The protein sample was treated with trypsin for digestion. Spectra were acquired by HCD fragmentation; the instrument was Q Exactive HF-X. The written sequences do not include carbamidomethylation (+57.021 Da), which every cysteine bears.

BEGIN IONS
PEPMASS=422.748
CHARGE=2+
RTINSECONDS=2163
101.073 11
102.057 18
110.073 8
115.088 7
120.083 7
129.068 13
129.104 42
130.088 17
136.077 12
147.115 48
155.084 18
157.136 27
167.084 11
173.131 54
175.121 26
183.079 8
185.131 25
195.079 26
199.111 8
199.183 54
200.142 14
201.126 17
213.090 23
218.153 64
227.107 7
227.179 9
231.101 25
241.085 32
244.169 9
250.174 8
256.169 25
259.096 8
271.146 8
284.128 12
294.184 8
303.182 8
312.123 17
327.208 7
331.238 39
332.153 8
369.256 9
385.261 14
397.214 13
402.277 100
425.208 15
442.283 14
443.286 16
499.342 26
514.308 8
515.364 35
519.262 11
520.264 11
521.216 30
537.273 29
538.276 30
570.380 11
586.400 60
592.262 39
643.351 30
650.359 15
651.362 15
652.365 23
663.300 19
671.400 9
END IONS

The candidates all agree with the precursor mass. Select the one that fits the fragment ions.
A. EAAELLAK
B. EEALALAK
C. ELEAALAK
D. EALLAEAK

Option: B; peptide: EEALALAK. In terms of matched b and y ions, the counts are 3 for A, 7 for B, 4 for C and 2 for D.

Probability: 0.99
Annotated peaks: 402.277: y4 | 218.153: y2 | 586.400: y6 | 147.115: y1 | 129.104: y1-H2O | 331.238: y3 | 515.364: y5 | 241.085: b2-H2O | 256.169: int. ALA | 231.101: a2 | 102.057: a1 | 201.126: y2-NH3 | 312.123: b3-H2O | 130.088: y1-NH3 | 425.208: b4-H2O | 200.142: y2-H2O | 369.256: int. ALAL | 259.096: b2